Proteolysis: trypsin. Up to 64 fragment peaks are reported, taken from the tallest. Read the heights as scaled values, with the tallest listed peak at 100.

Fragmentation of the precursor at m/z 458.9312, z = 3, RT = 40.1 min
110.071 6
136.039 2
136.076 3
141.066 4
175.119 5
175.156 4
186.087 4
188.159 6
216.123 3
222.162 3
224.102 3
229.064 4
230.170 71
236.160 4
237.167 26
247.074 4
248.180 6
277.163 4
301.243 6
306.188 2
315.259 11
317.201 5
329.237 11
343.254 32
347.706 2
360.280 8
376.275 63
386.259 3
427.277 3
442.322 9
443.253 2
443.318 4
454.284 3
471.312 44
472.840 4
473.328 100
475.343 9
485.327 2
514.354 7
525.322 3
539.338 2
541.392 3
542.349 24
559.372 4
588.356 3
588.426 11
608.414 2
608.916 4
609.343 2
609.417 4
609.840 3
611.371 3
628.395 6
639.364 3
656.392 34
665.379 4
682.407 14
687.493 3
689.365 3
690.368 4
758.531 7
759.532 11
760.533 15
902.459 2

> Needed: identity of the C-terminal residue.
Lysine, i.e. K.

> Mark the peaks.
y1 +K[TMT6plex] at 376.28, y2 +P at 473.33, y2++ at 237.17, y3 +D at 588.36, b1 +[TMT6plex]-I at 343.25, b2 +Q at 471.31, b3 +A at 542.35, b4 +N at 656.39, b6 +MD at 902.46, b2-NH3 at 454.28, b3-NH3 at 525.32, b4-NH3 at 639.36, a1 at 315.26, a2 at 443.32, a3 at 514.35, a4 at 628.40, int(AN) at 186.09, int(MD) at 247.07, tag ion at 230.17

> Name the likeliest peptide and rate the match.
[TMT6plex]-IQANMDPK[TMT6plex]
Est. probability: 99%

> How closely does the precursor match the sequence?
That is an error of -1.8 ppm, since the calculated m/z is 458.9320.

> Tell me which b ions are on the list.
b1, b2, b3, b4 and b6.